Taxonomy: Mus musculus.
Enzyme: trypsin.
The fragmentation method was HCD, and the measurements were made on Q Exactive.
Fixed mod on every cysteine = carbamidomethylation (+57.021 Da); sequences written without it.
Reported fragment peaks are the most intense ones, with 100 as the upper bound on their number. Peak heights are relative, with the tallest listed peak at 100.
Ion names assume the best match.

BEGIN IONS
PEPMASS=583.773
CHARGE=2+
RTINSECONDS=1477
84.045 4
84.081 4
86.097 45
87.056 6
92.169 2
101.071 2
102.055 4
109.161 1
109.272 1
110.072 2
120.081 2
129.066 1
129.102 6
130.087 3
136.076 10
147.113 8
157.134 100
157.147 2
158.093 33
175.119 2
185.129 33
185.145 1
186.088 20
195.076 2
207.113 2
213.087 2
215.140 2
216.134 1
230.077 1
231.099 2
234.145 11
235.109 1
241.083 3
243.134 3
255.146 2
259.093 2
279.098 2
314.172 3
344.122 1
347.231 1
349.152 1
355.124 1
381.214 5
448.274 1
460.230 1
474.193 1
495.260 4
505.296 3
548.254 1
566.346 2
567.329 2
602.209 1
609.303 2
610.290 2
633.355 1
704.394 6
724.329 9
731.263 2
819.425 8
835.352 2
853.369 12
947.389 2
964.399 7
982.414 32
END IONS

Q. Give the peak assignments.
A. {"imm E-H2O": 84.045, "imm K-NH3": 84.081, "imm L/I": 86.097, "imm N": 87.056, "imm E": 102.055, "y1-H2O": 129.102, "y1-NH3": 130.087, "y1": 147.113, "a2": 157.134, "b2": 185.129, "b3": 314.172, "y6-H2O": 835.352, "y6": 853.369, "y7-H2O": 964.399, "y7": 982.414}

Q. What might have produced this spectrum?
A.
1. IAECM[Oxidation]RNEK 98%

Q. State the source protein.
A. Membrane-associated guanylate kinase, WW and PDZ domain-containing protein 1 (Magi1, B9EKC0), residues 1239 to 1247.